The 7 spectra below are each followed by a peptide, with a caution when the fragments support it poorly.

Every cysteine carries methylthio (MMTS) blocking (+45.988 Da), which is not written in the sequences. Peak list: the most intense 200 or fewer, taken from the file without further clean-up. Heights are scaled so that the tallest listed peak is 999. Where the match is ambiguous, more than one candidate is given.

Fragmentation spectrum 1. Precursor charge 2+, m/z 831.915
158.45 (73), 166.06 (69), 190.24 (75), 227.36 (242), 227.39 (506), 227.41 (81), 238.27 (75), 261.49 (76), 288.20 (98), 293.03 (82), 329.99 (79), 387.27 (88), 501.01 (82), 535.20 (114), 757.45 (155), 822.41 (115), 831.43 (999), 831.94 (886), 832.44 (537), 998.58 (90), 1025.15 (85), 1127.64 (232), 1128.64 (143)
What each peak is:
288.20 → y2 +LR
387.27 → y3 +V
757.45 → y6 +QEL
998.58 → y8 +QI
1127.64 → y9 +E
1128.64 → y9 isotope
Proposed peptide: GTQ[+0.9840]CVEQIQELVLR - 0.55 / GTQCVEQIQELVLR at M+1 - 0.10

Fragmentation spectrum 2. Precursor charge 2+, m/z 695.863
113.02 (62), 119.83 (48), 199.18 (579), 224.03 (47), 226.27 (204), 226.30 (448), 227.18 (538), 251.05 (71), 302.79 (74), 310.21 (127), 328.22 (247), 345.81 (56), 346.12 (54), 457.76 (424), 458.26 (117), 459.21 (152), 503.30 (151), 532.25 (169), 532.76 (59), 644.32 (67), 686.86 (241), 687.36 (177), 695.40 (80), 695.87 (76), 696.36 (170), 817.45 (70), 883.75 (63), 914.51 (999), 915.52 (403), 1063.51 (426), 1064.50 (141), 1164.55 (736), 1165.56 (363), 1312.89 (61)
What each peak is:
503.30 → y5
817.45 → y8 +SNL
914.51 → y9 +P
457.76 → y9²⁺
1063.51 → y10 +C
532.25 → y10²⁺
1164.55 → y11 +T
227.18 → b2 +IL
328.22 → b3 +T
310.21 → b3-H2O
459.21 → b4-H2O
199.18 → a2
686.86 → precursor-H2O²⁺
695.87 → precursor²⁺
251.05 → internal TC
458.26 → y9²⁺ isotope
687.36 → precursor-H2O²⁺ isotope
915.52 → y9 isotope
1165.56 → y11 isotope
Proposed peptide: ILTCPSNLGTGLR - 0.90
Peptide ends: one end was not made by the enzyme

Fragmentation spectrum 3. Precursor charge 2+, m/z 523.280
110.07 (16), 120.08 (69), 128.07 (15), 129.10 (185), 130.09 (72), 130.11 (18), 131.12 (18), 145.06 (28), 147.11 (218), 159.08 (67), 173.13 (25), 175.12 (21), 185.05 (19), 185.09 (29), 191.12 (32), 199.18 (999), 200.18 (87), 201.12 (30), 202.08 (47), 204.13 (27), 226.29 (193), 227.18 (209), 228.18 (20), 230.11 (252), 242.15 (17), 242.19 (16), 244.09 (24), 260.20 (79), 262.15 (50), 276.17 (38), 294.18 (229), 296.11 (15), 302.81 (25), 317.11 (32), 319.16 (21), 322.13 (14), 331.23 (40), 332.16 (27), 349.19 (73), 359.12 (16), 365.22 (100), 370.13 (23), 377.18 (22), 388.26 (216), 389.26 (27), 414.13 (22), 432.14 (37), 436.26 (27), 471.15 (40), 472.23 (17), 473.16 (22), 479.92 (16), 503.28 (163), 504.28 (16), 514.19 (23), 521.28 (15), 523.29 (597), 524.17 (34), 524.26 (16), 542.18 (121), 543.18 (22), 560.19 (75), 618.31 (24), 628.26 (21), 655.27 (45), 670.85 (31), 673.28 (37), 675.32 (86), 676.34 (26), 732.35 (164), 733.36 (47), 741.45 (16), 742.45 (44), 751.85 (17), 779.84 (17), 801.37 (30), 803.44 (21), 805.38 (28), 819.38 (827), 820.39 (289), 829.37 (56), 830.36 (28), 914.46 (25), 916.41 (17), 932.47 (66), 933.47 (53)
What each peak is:
147.11 → y1 +K
260.20 → y2 +L
331.23 → y3 +A
388.26 → y4 +G
503.28 → y5 +D
618.31 → y6 +D
675.32 → y7 +G
732.35 → y8 +G
819.38 → y9 +S
932.47 → y10 +L
227.18 → b2 +LL
129.10 → y1-H2O
130.09 → y1-NH3
242.19 → y2-H2O
801.37 → y9-H2O
914.46 → y10-H2O
199.18 → a2
145.06 → internal SG
173.13 → internal LS-CO
201.12 → internal LS
202.08 → internal SGG
242.15 → internal GAL
244.09 → internal DGA
317.11 → internal SGGD
359.12 → internal DDGA
130.11 → y1-H2O isotope
200.18 → a2 isotope
228.18 → b2 isotope
389.26 → y4 isotope
504.28 → y5 isotope
733.36 → y8 isotope
820.39 → y9 isotope
933.47 → y10 isotope
Proposed peptide: LLSGGDDGALK - 0.99
Peptide ends: one end was not made by the enzyme

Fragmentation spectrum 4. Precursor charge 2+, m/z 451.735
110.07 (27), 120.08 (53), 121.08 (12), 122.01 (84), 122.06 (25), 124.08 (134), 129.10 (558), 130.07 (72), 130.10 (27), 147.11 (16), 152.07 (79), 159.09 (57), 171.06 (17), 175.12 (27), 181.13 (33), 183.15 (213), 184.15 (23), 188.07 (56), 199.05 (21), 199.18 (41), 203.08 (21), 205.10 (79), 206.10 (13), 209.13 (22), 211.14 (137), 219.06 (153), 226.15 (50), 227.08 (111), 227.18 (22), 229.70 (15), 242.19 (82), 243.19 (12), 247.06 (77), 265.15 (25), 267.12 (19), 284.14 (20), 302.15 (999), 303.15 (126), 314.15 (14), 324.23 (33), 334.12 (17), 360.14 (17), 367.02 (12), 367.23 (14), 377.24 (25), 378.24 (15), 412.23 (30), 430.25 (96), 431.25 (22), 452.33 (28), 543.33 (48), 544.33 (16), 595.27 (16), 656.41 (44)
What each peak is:
205.10 → y1 +W
302.15 → y2 +P
430.25 → y3 +K
543.33 → y4 +L
656.41 → y5 +L
377.24 → y6²⁺ +P
247.06 → b2 +CP
360.14 → b3 +L
284.14 → y2-H2O
412.23 → y3-H2O
122.01 → a1
219.06 → a2
183.15 → internal PL-CO
199.18 → internal LL-CO
211.14 → internal PL
226.15 → internal KP
227.18 → internal LL
242.19 → internal LK
324.23 → internal PLL
159.09 → W immonium
184.15 → internal PL-CO isotope
206.10 → y1 isotope
243.19 → internal LK isotope
303.15 → y2 isotope
431.25 → y3 isotope
Proposed peptide: CPLLKPW - 0.99
Peptide ends: one end was not made by the enzyme

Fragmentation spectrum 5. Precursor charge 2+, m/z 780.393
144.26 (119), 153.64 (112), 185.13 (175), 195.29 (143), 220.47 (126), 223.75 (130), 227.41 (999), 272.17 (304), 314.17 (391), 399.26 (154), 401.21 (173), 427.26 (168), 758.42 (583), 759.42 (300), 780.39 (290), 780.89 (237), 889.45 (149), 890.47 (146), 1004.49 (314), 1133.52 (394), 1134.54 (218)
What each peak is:
272.17 → y2 +PR
401.21 → y3 +E
758.42 → y6 +PLF
889.45 → y7 +M
1004.49 → y8 +D
1133.52 → y9 +E
185.13 → b2 +LA
314.17 → b3 +E
427.26 → b4 +I
399.26 → a4
Proposed peptide: LAEIEDMPLFEPR - 0.99
Peptide ends: one end was not made by the enzyme

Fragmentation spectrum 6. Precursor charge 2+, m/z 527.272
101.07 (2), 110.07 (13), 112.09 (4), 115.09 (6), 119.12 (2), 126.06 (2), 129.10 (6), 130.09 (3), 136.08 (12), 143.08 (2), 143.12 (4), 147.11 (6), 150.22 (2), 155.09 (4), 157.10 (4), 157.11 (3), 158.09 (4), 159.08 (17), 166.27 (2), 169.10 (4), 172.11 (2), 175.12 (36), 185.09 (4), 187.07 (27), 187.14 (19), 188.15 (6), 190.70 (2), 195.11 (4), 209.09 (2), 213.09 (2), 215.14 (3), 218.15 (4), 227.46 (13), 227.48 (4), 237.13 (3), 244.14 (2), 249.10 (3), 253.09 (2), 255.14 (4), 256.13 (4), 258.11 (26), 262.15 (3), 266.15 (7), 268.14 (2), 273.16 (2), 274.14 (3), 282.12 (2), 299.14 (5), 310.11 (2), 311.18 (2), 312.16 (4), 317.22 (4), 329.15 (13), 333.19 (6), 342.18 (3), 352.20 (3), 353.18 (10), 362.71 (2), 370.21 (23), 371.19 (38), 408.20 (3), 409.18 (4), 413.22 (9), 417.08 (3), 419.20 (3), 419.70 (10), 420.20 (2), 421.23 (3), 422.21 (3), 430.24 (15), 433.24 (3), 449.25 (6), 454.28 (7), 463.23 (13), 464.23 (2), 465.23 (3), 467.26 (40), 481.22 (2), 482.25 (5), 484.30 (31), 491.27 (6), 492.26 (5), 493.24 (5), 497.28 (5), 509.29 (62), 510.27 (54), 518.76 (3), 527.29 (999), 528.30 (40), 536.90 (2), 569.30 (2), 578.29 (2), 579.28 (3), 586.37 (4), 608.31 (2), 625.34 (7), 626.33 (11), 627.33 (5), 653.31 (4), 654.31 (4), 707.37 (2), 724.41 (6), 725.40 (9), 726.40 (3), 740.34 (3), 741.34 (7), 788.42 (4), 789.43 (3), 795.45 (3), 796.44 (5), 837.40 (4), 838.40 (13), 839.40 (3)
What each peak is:
147.11 → y1 +K
218.15 → y2 +A
317.22 → y3 +V
454.28 → y4 +H
569.30 → y5 +N[+0.9840]
626.33 → y6 +G
725.40 → y7 +V
796.44 → y8 +A
187.07 → b2 +DA
258.11 → b3 +A
329.15 → b4 +A
129.10 → y1-H2O
130.09 → y1-NH3
159.08 → a2
518.76 → precursor-NH3²⁺
110.07 → H immonium
726.40 → y7 isotope
Proposed peptide: DAAAVGN[+0.9840]HVAK - 0.99

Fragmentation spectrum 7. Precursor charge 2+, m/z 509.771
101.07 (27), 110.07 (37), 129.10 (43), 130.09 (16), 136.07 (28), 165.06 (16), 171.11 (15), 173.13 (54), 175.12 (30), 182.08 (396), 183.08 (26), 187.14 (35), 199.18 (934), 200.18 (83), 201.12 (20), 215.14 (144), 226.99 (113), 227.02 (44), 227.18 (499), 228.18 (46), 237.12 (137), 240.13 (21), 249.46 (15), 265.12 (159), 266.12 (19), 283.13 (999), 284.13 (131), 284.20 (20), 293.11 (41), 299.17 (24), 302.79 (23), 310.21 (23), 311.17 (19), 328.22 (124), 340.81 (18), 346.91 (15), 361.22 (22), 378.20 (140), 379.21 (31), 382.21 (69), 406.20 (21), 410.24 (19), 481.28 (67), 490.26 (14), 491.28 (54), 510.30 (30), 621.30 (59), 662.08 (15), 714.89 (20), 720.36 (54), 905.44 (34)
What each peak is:
175.12 → y1 +R
361.22 → y3 +SV
490.26 → y4 +E
621.30 → y5 +M
720.36 → y6 +V
905.44 → y8 +GQ
171.11 → b2 +LG
299.17 → b3 +Q
237.12 → y4-NH3²⁺
101.07 → Q immonium
Proposed peptide: LGQVMESVR - 0.90
Peptide ends: one end was not made by the enzyme

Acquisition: Species of origin: Homo sapiens. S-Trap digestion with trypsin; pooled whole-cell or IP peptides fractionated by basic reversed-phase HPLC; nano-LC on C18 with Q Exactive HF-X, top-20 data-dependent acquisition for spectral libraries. Conditions of this sample: strain: HEK293T; material: whole-cell lysate; extract: none (whole-cell digest); pool: Control-PEROXO and HA-PEROXO cells combined, high pH fractionated. Digestion enzyme: trypsin. MS/MS acquired on Q Exactive HF-X.